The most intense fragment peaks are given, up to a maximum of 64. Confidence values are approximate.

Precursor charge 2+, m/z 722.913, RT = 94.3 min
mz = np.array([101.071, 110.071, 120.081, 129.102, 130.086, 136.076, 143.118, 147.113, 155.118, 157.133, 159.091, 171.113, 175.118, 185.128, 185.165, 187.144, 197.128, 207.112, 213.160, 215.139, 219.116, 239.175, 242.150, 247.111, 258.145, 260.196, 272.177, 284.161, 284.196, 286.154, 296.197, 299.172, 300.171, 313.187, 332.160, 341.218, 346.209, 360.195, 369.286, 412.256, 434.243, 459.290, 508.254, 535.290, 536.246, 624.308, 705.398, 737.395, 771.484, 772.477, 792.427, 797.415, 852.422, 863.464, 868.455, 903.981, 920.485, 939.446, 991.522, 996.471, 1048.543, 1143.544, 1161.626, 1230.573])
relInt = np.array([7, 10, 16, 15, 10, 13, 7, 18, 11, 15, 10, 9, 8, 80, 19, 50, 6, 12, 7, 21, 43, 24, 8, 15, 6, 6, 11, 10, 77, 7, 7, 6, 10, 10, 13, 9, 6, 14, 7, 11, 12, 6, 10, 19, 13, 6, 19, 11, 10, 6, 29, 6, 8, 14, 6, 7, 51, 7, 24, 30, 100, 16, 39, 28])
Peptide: IAVIGAGASGLTC[Propionamide]IK, 90%
Modifications: propionamide on C13 | Bonds covered: 12 of 14 | Taxon: Mus musculus
Peak assignments: {"y1-H2O": 129.102, "y1-NH3": 130.086, "int(AV-CO)": 143.118, "y1": 147.113, "a2": 157.133, "int(AV)": 171.113, "b2": 185.128, "int(VI-CO)": 185.165, "int(LT-CO)": 187.144, "int(LT-H2O)": 197.128, "int(VI)": 213.160, "int(LT)": 215.139, "int(IGA)": 242.150, "int(SGL)": 258.145, "y2": 260.196, "b3": 284.196, "int(IGAG)": 299.172, "int(AVIG)": 341.218, "y3": 434.243, "y4": 535.290, "y6": 705.398, "y7": 792.427, "y8": 863.464, "y9": 920.485, "y10": 991.522, "y11": 1048.543, "y12": 1161.626}

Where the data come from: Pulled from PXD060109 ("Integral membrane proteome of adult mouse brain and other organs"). Sample species: Mus musculus. Sample conditions: genotype: wild type; material: bladder; extract: integral membrane fraction (carbonate-extracted); time: adult. Protease: trypsin.